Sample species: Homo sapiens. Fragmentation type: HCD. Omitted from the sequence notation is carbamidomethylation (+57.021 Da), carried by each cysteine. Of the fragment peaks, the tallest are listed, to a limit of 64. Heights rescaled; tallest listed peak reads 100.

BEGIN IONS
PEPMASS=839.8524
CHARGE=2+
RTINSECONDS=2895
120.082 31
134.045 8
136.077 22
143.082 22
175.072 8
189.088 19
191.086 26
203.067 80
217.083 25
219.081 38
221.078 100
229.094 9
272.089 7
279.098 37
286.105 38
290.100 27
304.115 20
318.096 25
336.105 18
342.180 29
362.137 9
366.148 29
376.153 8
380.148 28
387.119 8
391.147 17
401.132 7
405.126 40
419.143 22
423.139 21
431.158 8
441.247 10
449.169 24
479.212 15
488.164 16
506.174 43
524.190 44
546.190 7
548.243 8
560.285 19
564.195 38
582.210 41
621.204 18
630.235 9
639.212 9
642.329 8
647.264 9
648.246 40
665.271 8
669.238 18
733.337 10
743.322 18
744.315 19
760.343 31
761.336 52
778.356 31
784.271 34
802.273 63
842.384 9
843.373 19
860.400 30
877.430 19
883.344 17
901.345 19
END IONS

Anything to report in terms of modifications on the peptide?
None to report.

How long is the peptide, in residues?
Number of residues: 15.

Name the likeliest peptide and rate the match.
STFTNNLVYDTSDSD
Est. probability: 0.90

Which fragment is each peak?
120.082 -> imm. F, 134.045 -> y_1, 136.077 -> imm. Y, 189.088 -> b_2, 203.067 -> y_2-18, 217.083 -> DT internal, 221.078 -> y_2, 229.094 -> NN internal, 272.089 -> SDS-18 internal, 279.098 -> YD internal, 286.105 -> DTS-18 internal, 290.100 -> SDS internal, 304.115 -> DTS internal, 318.096 -> y_3-18, 336.105 -> y_3, 342.180 -> NNL internal, 362.137 -> YDT-18 internal, 380.148 -> YDT internal, 391.147 -> TSDS internal, 405.126 -> y_4-18, 419.143 -> DTSD internal, 423.139 -> y_4, 441.247 -> NNLV internal, 479.212 -> VYDT internal, 506.174 -> y_5-18, 524.190 -> y_5, 621.204 -> y_6-18, 639.212 -> y_6, 784.271 -> y_7-18, 802.273 -> y_7, 901.345 -> y_8